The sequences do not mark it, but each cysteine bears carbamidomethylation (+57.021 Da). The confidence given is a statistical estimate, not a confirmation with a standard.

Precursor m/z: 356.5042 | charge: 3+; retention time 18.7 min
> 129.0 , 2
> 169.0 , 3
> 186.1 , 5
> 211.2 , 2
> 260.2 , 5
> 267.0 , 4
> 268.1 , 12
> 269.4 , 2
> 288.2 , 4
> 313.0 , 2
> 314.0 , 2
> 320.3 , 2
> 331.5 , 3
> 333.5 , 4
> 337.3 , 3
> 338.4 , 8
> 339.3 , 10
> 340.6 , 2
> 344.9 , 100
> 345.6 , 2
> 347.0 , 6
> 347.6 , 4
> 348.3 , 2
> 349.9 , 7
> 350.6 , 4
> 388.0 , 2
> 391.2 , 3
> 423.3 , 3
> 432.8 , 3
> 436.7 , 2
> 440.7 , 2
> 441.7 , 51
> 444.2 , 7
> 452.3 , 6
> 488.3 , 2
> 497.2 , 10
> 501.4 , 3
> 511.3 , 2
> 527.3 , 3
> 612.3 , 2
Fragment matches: 169.0: b2-NH3, 186.1: b2, 391.2: y6 2+, 423.3: y3, 441.7: y7 2+
What it could be:
1. GQTDKDFEK	confident
PTMs: none; Elemental formula: C45H70N12O18; Share of listed intensity explained: 22%; Cleavages seen: 3 of 8; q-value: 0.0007; Taxon: Staphylococcus aureus; Order taken from the database: G1-Q2, D4-D6, F7-K9

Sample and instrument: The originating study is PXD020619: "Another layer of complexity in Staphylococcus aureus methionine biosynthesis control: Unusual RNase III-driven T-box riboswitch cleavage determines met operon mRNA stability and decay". Biological source: Staphylococcus aureus subsp. aureus str. Newman. Cleaved with trypsin. Frag. method: CID. Fragments were measured at unit resolution, so match them within 0.5 m/z.